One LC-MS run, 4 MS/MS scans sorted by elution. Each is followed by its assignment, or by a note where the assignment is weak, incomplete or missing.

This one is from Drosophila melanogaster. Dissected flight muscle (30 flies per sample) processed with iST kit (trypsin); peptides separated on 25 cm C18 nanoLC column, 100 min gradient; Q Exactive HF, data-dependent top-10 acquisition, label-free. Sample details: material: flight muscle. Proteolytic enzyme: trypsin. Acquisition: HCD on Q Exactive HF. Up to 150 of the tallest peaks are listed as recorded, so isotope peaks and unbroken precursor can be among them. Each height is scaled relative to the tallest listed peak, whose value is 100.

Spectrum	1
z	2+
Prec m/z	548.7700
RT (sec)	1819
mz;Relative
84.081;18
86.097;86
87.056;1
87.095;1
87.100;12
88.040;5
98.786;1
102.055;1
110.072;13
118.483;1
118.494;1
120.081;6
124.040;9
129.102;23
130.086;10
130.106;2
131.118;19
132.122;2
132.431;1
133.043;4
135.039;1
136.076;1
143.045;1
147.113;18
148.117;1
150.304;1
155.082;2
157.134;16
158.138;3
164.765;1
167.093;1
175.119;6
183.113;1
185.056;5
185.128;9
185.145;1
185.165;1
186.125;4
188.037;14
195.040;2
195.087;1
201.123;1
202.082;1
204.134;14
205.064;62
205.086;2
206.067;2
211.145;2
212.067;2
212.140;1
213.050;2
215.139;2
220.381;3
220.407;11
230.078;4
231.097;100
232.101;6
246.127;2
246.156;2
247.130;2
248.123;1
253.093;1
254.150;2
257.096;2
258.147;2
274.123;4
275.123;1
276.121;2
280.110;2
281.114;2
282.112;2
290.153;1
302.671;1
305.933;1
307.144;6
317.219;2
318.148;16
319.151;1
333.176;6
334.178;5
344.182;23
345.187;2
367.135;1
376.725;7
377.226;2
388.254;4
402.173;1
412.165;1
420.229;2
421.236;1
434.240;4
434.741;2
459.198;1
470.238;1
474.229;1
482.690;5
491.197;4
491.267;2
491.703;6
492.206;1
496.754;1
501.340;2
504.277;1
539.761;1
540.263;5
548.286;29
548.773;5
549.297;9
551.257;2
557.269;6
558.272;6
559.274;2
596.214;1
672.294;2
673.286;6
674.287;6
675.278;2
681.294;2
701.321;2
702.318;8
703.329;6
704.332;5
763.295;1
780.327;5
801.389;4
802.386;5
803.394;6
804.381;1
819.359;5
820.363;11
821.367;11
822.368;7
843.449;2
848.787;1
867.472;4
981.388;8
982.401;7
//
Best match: DNDGH[Carbamidomethyl]LALGK, likely
Labelled peaks: 147.113 y1, 204.134 y2, 317.219 y3, 388.254 y4, 501.340 y5, 376.725 y7++, 867.472 y8, 434.240 y8++, 491.267 y9++, 230.078 b2, 596.214 b5, 780.327 b7, 129.102 y1-H2O, 130.086 y1-NH3, 186.125 y2-H2O, 212.067 b2-H2O, 213.050 b2-NH3, 763.295 b7-NH3, 88.040 a1, 202.082 a2, 539.761 precursor-H2O++, 540.263 precursor-NH3++, 548.773 precursor++, 367.135 internal DGH[Carbamidomethyl], 84.081 immonium K-NH3, 86.097 immonium L/I, 87.056 immonium N, 110.072 immonium H, 87.100 immonium L/I isotope, 130.106 y1-H2O isotope, 148.117 y1 isotope, 377.226 y7++ isotope, 434.741 y8++ isotope

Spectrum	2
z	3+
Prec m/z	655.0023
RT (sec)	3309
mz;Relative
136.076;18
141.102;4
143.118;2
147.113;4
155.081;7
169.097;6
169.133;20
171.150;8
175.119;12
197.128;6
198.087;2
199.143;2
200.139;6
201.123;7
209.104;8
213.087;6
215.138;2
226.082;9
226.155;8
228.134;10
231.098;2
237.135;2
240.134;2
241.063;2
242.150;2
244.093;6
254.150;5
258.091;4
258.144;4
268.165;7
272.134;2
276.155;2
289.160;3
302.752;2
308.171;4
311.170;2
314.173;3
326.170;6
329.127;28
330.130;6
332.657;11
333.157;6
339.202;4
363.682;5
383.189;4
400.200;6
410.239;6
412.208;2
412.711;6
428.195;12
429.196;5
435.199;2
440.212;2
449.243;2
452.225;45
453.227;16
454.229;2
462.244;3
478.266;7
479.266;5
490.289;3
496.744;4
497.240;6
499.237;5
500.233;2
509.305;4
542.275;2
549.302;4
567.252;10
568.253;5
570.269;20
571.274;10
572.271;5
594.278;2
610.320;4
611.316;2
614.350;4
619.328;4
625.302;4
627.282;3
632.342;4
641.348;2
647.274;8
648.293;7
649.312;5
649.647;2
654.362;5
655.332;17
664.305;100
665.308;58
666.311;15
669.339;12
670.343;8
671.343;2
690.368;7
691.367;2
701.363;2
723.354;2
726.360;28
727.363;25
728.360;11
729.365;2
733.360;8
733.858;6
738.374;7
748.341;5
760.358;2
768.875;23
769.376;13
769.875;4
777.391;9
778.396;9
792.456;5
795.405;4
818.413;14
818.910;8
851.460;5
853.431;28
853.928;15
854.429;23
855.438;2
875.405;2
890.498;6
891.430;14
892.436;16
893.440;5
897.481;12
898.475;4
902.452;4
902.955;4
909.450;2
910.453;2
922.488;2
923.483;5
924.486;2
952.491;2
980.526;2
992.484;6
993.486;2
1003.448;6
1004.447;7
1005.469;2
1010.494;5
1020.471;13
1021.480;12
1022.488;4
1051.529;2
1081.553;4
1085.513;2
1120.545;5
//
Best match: KLFEGGYNTVYAETLEK selected as M+1, near certain
Labelled peaks: 147.113 y1, 276.155 y2, 490.289 y4, 619.328 y5, 690.368 y6, 853.431 y7, 952.491 y8, 632.342 b6, 795.405 b7, 909.450 b8, 1010.494 b9, 258.144 y2-H2O, 237.135 y4-NH3++, 777.391 b7-H2O, 891.430 b8-H2O, 992.484 b9-H2O, 496.744 b9-H2O++, 497.240 b9-NH3++, 136.076 immonium Y, 691.367 y6 isotope, 778.396 b7-H2O isotope, 854.429 y7 isotope, 855.438 y7 2nd isotope, 892.436 b8-H2O isotope, 893.440 b8-H2O 2nd isotope, 910.453 b8 isotope, 993.486 b9-H2O isotope

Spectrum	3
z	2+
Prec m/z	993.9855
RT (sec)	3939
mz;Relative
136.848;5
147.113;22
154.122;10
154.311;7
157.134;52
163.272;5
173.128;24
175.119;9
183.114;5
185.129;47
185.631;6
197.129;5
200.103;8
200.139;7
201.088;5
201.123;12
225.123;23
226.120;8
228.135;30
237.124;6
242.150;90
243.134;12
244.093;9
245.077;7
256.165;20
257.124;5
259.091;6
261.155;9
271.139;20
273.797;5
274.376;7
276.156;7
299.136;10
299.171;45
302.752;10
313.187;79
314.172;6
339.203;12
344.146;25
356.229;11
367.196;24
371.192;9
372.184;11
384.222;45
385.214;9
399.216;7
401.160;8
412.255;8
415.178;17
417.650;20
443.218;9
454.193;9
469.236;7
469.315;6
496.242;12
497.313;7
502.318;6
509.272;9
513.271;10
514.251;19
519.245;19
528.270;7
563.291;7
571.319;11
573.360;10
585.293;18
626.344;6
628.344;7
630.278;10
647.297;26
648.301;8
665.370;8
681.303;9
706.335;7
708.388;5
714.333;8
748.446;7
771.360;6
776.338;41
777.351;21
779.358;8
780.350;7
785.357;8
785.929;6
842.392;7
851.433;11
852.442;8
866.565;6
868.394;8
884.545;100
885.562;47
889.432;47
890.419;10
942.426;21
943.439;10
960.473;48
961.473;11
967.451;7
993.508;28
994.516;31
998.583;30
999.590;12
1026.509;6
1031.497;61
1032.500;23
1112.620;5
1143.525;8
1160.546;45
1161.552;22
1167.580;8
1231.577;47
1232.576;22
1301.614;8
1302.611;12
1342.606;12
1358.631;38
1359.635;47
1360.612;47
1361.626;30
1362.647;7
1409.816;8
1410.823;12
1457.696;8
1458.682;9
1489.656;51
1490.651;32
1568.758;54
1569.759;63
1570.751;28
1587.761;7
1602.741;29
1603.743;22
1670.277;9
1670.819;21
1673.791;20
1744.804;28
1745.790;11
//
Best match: AIVDEVGPYVYSETWEK selected as M+2, very likely
Labelled peaks: 147.113 y1, 276.156 y2, 563.291 y4, 779.358 y6, 942.426 y7, 1301.614 y10, 1358.631 y11, 1457.696 y12, 185.129 b2, 528.270 b5, 1568.758 y13-H2O, 785.357 y13-NH3++, 842.392 y14-H2O++, 157.134 a2, 1302.611 y10 isotope, 1359.635 y11 isotope, 1569.759 y13-H2O isotope, 1570.751 y13-H2O 2nd isotope

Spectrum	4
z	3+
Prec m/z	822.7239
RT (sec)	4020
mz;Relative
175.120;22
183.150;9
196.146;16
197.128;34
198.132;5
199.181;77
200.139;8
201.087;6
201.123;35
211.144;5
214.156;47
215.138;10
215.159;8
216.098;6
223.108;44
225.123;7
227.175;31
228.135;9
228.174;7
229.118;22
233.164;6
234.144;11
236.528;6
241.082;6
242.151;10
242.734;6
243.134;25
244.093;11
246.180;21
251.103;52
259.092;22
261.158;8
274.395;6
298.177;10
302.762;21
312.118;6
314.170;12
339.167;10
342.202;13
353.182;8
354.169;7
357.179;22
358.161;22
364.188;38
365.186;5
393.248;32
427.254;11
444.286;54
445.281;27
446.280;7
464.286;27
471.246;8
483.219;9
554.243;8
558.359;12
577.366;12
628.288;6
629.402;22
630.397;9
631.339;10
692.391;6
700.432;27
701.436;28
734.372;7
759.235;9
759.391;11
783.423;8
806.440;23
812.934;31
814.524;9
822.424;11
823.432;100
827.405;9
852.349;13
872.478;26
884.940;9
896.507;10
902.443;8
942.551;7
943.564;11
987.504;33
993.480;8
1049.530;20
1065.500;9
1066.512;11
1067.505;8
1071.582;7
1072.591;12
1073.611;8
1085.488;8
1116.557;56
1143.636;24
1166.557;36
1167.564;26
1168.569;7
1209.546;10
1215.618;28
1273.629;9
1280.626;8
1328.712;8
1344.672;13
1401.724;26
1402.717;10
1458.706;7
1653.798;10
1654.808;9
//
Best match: ILAELENIDDEC[Carbamidomethyl]DQNDIAFVK selected as M+2, near certain
Labelled peaks: 246.180 y2, 393.248 y3, 197.128 y3++, 464.286 y4, 577.366 y5, 692.391 y6, 806.440 y7, 1049.530 y9, 1209.546 y10, 227.175 b2, 427.254 b4, 783.423 b7, 896.507 b8, 199.181 a2, 314.170 internal LAE, 339.167 internal LEN-H2O, 357.179 internal LEN